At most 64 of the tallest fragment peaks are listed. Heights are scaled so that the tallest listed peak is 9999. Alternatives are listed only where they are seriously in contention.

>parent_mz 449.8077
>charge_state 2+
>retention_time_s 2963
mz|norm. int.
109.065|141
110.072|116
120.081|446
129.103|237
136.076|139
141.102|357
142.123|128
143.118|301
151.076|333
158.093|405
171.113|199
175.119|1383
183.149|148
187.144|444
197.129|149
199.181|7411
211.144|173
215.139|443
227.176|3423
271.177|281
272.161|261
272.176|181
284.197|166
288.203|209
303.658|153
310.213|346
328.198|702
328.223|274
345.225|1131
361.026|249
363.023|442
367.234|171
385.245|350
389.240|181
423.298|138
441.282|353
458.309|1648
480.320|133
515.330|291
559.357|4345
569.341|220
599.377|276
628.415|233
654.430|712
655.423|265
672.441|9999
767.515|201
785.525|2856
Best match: ILLTLGIR, probability 99%
Modifications: none
Calculated mass: 897.6011 Da
Precursor error: -0.3 ppm
Bond coverage: 7 of 7
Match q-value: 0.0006
Measured neutral mass: 897.601 Da
Peak identities:
m/z 175.119: y1
m/z 288.203: y2
m/z 345.225: y3
m/z 458.309: y4
m/z 559.357: y5
m/z 672.441: y6
m/z 785.525: y7
m/z 227.176: b2
m/z 158.093: y1-NH3
m/z 271.177: y2-NH3
m/z 328.198: y3-NH3
m/z 441.282: y4-NH3
m/z 654.430: y6-H2O
m/z 767.515: y7-H2O
m/z 423.298: b4-H2O
m/z 199.181: a2
m/z 143.118: int LG-CO
m/z 171.113: int LG
m/z 187.144: int LT-CO
m/z 197.129: int LT-H2O
m/z 215.139: int LT
m/z 272.161: int TLG
m/z 284.197: int LGI
m/z 310.213: int LLT-H2O
m/z 328.223: int LLT
m/z 385.245: int LTLG

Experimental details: Conditions of this sample: material: SDS-PAGE gel band of immunoprecipitate; treatment: immunoprecipitation with monoclonal antibody; extract: antibody pull-down, in-gel digest. The protease here was trypsin. MS2 fragmentation method: HCD.